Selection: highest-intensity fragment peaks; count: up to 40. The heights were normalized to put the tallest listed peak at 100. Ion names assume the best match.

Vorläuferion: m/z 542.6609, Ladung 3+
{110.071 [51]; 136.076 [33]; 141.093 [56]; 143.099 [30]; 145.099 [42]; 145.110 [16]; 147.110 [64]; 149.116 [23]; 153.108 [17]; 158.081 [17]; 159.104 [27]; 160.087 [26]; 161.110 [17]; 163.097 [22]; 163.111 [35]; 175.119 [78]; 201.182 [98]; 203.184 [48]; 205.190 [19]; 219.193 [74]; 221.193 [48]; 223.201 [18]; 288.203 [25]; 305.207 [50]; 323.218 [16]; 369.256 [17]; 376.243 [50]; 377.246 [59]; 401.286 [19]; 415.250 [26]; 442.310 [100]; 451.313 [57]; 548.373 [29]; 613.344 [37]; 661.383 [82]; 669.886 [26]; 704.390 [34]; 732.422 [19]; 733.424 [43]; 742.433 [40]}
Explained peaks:
b6-NH3++	661.383
y1+	175.119
b5++	613.344
b6++	669.886
y2+	288.203
y3+	401.286
Candidates, best first:
1. (+304.21)-TEK(+304.21)EELLR (90%)
Modified residues: an iTRAQ 8-plex tag on the N-terminus and an iTRAQ 8-plex tag on K3
Backbone bonds with an ion: 3 of 7
From protein: ALG-2 interacting protein x (C7M84_020702, A0A3R7MGX8)
Position in protein: 250-257
Precursor neutral mass: 1624.961 Da
Order not fixed by the main ion series: T1-E5

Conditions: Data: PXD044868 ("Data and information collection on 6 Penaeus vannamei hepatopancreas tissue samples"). The specimen is from Penaeus vannamei. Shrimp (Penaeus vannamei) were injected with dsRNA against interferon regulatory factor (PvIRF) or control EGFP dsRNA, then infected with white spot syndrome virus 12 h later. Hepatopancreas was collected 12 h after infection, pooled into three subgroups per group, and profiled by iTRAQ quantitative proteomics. Enzymatic digestion was performed using trypsin. Run on Q Exactive HF.